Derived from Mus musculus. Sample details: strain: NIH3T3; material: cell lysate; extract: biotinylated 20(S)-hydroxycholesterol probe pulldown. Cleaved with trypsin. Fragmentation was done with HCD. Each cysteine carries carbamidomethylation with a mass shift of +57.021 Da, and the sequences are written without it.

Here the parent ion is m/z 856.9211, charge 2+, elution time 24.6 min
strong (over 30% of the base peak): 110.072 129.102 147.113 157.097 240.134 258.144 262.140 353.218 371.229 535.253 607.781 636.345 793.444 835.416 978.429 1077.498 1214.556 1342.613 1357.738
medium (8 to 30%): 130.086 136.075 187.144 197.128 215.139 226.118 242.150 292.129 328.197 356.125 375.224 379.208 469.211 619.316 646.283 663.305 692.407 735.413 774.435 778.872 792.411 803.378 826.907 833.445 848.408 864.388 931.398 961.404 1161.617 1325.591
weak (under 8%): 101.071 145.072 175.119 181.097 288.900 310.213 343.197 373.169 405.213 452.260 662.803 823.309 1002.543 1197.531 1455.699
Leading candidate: [Carbamyl]-LTLQHVNSNQCLDK
Probability correct: 0.90
Molecular formula: C70H117N23O25S
Calculated monoisotopic mass: 1711.8312 Da
Error: -2.1 ppm
Bonds covered: 11 of 13
Protein match: Polypeptide N-acetylgalactosaminyltransferase 1 (Galnt1, O08912)
Neutral mass: 1711.828 Da
Residues whose order the peaks leave open: S8-Q10
Fragment assignments: Q immonium (101.07), H immonium (110.07), a1 (129.10), y1-NH3 (130.09), y1 (147.11), b1 (157.10), int. TL-CO (187.14), int. TL-H2O (197.13), int. TL (215.14), b2-H2O (240.13), int. LQ (242.15), b2 (258.14), y2 (262.14), int. TLQ (343.20), b3-H2O (353.22), b3 (371.23), y3 (375.22), int. LQH (379.21), y4 (535.25), y10²⁺ (607.78), b5-NH3 (619.32), b5 (636.35), y5-NH3 (646.28), y11-H2O²⁺ (662.80), y11-H2O²⁺ isotope (663.31), b6 (735.41), y13²⁺ (778.87), prec-NH3²⁺ (848.41), y7 (864.39), y8-NH3 (961.40), y8 (978.43), y9 (1077.50), y10-NH3 (1197.53), y10 (1214.56), y11-NH3 (1325.59), y11 (1342.61), y12 (1455.70)